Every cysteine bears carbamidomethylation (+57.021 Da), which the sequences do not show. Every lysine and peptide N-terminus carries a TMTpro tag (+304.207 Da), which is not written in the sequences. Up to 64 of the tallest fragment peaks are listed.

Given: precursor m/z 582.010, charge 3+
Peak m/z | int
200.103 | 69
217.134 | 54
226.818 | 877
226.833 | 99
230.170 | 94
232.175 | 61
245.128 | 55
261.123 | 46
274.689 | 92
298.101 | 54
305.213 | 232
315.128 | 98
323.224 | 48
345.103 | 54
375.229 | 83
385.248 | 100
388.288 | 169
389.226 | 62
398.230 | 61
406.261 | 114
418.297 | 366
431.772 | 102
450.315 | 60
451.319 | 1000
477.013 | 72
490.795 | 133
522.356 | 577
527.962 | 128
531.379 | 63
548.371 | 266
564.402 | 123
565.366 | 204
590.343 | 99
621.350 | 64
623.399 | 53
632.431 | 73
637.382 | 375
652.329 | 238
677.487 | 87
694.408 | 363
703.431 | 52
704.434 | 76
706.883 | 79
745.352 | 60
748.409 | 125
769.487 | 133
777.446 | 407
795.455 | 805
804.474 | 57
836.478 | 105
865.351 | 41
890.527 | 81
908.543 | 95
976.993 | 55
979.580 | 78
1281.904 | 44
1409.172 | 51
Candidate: LFETIAQDAK
Confidence in the match: secure
Other candidates: none found
Molecular formula: C67[13C]14H132N14[15N]4O23; Theoretical neutral mass: 1743.0064 Da; Bond coverage: 9 of 9; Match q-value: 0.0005; Protein: Osmotically inducible protein (Bd1436, Q6MN27); Position in protein: 111-120; Stretches of unproven order: none
Peak identities: 451.319 = y1, 522.356 = y2, 637.382 = y3, 836.478 = y5, 418.297 = b1, 565.366 = b2, 694.408 = b3, 795.455 = b4, 908.543 = b5, 979.580 = b6, 748.409 = y4-NH3, 777.446 = b4-H2O, 890.527 = b5-H2O, 200.103 = internal AQ, 315.128 = internal AQD, 305.213 = whole tag

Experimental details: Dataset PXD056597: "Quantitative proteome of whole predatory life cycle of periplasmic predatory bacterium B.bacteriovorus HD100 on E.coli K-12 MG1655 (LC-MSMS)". The sample material stems from Bdellovibrio bacteriovorus HD100. Sample details: strain: HD100 and K-12 MG1655; material: cell pellet; genotype: wild type; medium: Ca/HEPES buffer. Cleaved with trypsin. Mass spectrometer used: Orbitrap Fusion Lumos.